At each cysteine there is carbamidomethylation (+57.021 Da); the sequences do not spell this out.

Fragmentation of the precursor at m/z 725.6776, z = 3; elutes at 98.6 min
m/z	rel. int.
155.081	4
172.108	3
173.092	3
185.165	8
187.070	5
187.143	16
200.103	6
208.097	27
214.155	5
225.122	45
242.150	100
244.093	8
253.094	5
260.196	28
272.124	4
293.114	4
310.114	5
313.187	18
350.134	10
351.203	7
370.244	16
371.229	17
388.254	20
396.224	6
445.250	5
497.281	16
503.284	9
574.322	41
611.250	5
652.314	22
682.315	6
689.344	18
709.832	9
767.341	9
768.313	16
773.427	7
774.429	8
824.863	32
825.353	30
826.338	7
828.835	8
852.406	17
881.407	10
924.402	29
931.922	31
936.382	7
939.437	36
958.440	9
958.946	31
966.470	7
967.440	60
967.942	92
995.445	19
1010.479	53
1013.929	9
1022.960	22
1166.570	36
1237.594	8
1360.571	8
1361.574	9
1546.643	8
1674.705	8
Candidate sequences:
- IQATLDDDHGVASYDADQLK [0.99]
Modifications: none
Formula: C92H143N25O36
Theoretical neutral mass: 2174.0128 Da
Source protein: Glutamate synthase [NADPH] large chain (gltB, Q9HUD5)
Species: Pseudomonas aeruginosa
Peak assignments: int(AT-18) 155.081, int(QA-28) 172.108, int(AT) 173.092, int(DA) 187.070, int(QA) 200.103, a2 214.155, b2-17 225.122, b2 242.150, int(DQ) 244.093, int(DH) 253.094, y2 260.196, int(DHG) 310.114, b3 313.187, int(YDA) 350.134, y3-18 370.244, y3-17 371.229, y3 388.254, b4-18 396.224, y4 503.284, y5 574.322, y12(2+) 652.314, y6 689.344, y13(2+) 709.832, y14(2+) 767.341, y15(2+) 824.863, y7 852.406, y16(2+) 881.407, y17(2+) 931.922, y8 939.437, y18-18(2+) 958.440, y18(2+) 967.440, y18(2+)+i 967.942, y9 1010.479, y19-17(2+) 1022.960, y11 1166.570

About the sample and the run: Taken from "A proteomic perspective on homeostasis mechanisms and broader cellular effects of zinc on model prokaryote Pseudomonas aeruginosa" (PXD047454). Sample: Pseudomonas aeruginosa PAO1. Enzyme: trypsin. Recorded on Q Exactive.